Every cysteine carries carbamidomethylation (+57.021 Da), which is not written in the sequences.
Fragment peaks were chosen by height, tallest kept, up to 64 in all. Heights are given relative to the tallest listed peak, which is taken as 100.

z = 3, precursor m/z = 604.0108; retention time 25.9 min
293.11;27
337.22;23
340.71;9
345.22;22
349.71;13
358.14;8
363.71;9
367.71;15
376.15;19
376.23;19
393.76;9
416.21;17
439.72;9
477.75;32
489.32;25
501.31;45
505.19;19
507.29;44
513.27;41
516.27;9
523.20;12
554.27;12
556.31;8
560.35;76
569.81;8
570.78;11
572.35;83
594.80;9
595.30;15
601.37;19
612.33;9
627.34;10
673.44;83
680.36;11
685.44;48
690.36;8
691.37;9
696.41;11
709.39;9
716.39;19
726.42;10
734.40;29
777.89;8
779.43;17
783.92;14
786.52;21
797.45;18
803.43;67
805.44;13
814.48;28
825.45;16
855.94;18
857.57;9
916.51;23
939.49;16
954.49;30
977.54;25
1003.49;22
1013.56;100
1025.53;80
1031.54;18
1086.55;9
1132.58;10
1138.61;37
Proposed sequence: QLKEQVAPLSDAELLR, very likely
Molecular formula: C79H136N22O26
Calculated monoisotopic mass: 1808.9996 Da
Error: +6.0 ppm
Intensity explained: 22%
Bond coverage: 7 of 15
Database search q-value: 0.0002
Source protein: Uncharacterized protein (MXAN_5626, Q1D0Q8)
Taxon: Myxococcus xanthus
Observed mass: 1809.011 Da
Order not fixed by the main ion series: Q1-Q5, A12-R16
Peaks accounted for: 601.37 (y5); 716.39 (y6); 803.43 (y7); 916.51 (y8); 1013.56 (y9); 507.29 (y9^2); 627.34 (b5); 726.42 (b6); 363.71 (b6^2); 797.45 (b7); 709.39 (b6-NH3)
Likely also present: ETYEIAGVLGR/2 at m/z 604.32, with 345.22 (y3); 501.31 (y5); 523.20 (b4); 572.35 (y6); 685.44 (y7); 814.48 (y8); 977.54 (y9)

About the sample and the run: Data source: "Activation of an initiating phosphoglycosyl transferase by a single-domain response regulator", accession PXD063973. The biological source of the sample is Myxococcus xanthus DK 1622. Sample details: strain: DK1622 background; material: cells. The digest was prepared with trypsin. Setup: Orbitrap Exploris 480, HCD.